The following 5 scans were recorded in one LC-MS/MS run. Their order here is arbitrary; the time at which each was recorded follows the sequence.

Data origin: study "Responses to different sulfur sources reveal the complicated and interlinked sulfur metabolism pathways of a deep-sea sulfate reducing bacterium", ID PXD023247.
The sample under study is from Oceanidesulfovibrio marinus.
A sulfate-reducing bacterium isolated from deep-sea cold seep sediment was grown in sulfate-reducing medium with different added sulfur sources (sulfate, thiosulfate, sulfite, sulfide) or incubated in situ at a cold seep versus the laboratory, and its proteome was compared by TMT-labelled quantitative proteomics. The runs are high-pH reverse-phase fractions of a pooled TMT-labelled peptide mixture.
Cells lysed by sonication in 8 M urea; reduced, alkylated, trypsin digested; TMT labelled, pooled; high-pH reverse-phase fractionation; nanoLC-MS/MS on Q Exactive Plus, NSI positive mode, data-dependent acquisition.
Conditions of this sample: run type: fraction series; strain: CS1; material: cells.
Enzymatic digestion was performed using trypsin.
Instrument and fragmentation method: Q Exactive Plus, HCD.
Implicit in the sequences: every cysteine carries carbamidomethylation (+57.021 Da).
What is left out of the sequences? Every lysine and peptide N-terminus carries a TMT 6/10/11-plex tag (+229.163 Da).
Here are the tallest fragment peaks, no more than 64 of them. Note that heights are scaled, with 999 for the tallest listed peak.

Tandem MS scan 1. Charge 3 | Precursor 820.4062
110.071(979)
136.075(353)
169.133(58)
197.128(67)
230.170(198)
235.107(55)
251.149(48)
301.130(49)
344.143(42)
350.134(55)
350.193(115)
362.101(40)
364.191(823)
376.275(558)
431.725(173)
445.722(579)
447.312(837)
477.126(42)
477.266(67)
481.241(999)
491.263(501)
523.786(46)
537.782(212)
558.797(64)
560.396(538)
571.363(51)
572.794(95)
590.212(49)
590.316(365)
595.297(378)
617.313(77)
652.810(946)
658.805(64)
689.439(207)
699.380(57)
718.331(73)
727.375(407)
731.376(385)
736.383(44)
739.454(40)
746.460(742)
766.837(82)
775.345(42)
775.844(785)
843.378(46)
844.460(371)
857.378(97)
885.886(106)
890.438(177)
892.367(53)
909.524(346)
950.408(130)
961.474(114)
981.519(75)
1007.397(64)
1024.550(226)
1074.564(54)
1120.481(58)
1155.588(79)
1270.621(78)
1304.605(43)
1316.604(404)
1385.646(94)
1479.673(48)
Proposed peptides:
1. MTQHYALDDMDYGELAK, confident
Peak assignments: 110.071 = imm. H; 136.075 = imm. Y; 230.170 = cleaved tag; 235.107 = int YA; 301.130 = int HY; 344.143 = int LDD; 350.134 = int YGE; 362.101 = int DDM; 364.191 = b4(2+); 376.275 = y1; 445.722 = b5(2+); 447.312 = y2; 477.126 = int DDMD; 481.241 = b6(2+); 537.782 = b7(2+); 560.396 = y3; 590.316 = b3; 595.297 = b8(2+); 652.810 = b9(2+); 689.439 = y4; 699.380 = a4; 718.331 = b10(2+); 727.375 = b4; 746.460 = y5; 766.837 = b11-H2O(2+); 775.844 = b11(2+); 857.378 = b12(2+); 885.886 = b13(2+); 890.438 = b5; 909.524 = y6; 950.408 = b14(2+); 961.474 = b6; 1024.550 = y7; 1074.564 = b7; 1155.588 = y8; 1270.621 = y9; 1304.605 = b9; 1385.646 = y10
Elution time: 38.9 minutes

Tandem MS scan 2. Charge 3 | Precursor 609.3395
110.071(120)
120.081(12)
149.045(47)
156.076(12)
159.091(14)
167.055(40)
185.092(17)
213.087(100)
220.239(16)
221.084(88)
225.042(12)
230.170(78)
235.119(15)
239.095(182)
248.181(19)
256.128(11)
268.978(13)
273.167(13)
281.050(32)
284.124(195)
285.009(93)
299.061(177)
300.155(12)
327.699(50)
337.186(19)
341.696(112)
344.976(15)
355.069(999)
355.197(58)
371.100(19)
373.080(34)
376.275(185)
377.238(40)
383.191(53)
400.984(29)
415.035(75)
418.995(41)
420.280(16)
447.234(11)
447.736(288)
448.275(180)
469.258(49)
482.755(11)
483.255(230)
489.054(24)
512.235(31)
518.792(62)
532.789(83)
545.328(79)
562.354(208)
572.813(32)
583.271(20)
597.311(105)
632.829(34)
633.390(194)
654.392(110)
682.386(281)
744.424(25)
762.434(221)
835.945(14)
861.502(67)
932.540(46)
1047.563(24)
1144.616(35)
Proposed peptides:
1. FAPHPDAVEAWK, confident
Peak assignments: 110.071 = imm. H; 120.081 = imm. F; 159.091 = imm. W; 185.092 = int PD-CO; 213.087 = int PD; 230.170 = cleaved tag; 235.119 = int PH; 273.167 = y2-NH3(2+); 284.124 = int PDA; 300.155 = int AVE; 341.696 = b4(2+); 376.275 = y1; 377.238 = b1; 383.191 = int PDAV; 420.280 = a2; 447.736 = b6(2+); 448.275 = b2; 483.255 = b7(2+); 512.235 = int PDAVE; 532.789 = b8(2+); 545.328 = b3; 562.354 = y2; 572.813 = y8(2+); 583.271 = int PDAVEA; 597.311 = b9(2+); 632.829 = b10(2+); 633.390 = y3; 654.392 = a4; 682.386 = b4; 744.424 = y4-H2O; 762.434 = y4; 861.502 = y5; 932.540 = y6; 1047.563 = y7; 1144.616 = y8
Elution time: 36.2 minutes

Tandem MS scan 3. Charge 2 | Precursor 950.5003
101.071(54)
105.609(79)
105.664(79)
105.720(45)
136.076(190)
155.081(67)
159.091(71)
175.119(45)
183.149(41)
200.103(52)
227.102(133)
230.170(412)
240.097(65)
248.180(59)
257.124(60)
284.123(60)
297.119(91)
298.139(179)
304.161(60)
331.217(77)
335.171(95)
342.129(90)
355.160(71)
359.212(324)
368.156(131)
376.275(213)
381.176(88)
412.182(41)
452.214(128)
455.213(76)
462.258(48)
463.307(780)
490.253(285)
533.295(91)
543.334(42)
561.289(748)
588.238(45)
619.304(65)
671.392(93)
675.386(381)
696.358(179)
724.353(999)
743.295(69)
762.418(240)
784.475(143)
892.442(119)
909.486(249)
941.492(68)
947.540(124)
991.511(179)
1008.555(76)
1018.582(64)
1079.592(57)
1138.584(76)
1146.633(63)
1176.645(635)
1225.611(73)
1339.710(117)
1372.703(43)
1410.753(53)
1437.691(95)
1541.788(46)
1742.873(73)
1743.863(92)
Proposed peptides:
1. EMAYPAVFSPDSK, confident
Peak assignments: 136.076 = imm. Y; 230.170 = cleaved tag; 331.217 = a1; 359.212 = b1; 376.275 = y1; 462.258 = a2; 463.307 = y2; 490.253 = b2; 533.295 = a3; 561.289 = b3; 675.386 = y4; 696.358 = a4; 724.353 = b4; 762.418 = y5; 892.442 = b6; 909.486 = y6; 941.492 = parent-H2O(2+); 991.511 = b7; 1008.555 = y7; 1079.592 = y8; 1138.584 = b8; 1176.645 = y9; 1225.611 = b9; 1339.710 = y10; 1410.753 = y11; 1437.691 = b11; 1541.788 = y12
Elution time: 42.3 minutes

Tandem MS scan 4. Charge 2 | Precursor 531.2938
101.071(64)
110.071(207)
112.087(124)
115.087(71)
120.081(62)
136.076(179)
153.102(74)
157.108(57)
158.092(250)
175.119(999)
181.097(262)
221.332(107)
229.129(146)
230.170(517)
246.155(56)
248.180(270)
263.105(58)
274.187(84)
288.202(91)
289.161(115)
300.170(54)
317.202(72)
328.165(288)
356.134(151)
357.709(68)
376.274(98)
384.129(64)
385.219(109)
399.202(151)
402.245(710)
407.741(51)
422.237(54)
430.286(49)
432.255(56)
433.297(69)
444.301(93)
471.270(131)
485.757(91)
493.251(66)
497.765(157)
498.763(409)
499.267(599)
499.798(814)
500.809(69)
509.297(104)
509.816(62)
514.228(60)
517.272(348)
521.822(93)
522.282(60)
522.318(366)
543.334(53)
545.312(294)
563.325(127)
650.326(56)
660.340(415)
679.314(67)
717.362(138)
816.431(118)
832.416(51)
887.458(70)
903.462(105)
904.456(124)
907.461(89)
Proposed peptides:
1. SN[+0.9840]LDVGAR, probable
Peak assignments: 112.087 = imm. R-NH3; 157.108 = y1-H2O; 158.092 = y1-NH3; 175.119 = y1; 229.129 = y2-NH3; 230.170 = cleaved tag; 246.155 = y2; 317.202 = b1; 385.219 = y4-NH3; 402.245 = y4; 517.272 = y5; 522.282 = parent-H2O(2+); 545.312 = b3; 660.340 = b4; 816.431 = b6; 887.458 = b7
Elution time: 14.2 minutes

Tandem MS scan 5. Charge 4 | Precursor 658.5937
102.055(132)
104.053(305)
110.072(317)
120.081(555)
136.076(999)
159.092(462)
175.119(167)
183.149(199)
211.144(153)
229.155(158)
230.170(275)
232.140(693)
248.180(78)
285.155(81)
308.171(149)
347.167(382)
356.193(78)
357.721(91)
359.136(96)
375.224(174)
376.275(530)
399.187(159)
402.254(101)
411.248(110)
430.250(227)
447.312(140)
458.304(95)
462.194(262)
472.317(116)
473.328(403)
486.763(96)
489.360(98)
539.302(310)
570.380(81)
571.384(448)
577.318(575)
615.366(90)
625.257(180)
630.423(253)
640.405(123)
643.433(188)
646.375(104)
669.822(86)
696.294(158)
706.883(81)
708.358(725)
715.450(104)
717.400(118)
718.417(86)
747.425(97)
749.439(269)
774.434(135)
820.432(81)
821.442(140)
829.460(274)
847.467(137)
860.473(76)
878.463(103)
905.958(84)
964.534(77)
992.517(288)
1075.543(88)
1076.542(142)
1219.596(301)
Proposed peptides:
1. AEFMLGNIAVHPLALEAYDN[+0.9840]GR, confident
Peak assignments: 102.055 = imm. E; 104.053 = imm. M; 110.072 = imm. H; 120.081 = imm. F; 136.076 = imm. Y; 175.119 = y1; 183.149 = int PL-CO; 211.144 = int PL; 230.170 = cleaved tag; 232.140 = y2; 285.155 = int LGN; 308.171 = int AVH; 347.167 = y3; 356.193 = int GNIA; 402.254 = a2; 430.250 = b2; 462.194 = y4; 577.318 = b3; 625.257 = y5; 669.822 = y12-H2O(2+); 696.294 = y6; 706.883 = b11(2+); 708.358 = b4; 820.432 = y15(2+); 821.442 = b5; 847.467 = b14(2+); 878.463 = b6; 905.958 = y17(2+); 1219.596 = y11
Elution time: 54.2 minutes